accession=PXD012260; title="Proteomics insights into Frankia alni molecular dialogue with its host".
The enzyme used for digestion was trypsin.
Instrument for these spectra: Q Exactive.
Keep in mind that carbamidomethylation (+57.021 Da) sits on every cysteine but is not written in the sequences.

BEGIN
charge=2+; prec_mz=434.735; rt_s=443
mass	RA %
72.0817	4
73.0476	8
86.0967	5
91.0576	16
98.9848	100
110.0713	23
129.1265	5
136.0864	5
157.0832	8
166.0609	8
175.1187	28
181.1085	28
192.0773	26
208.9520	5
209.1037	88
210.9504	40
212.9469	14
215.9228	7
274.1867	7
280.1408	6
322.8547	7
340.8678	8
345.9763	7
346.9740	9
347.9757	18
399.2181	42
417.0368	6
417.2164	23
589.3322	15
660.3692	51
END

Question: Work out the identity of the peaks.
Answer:
86.0967 → imm(L/I)
110.0713 → imm(H)
175.1187 → y1+
181.1085 → a2+
209.1037 → b2+
280.1408 → b3+
399.2181 → y7++
589.3322 → y5+
660.3692 → y6+

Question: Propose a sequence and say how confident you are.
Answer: AHAATIER
P(correct): 0.99

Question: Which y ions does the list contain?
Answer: y1, y5, y6 and y7.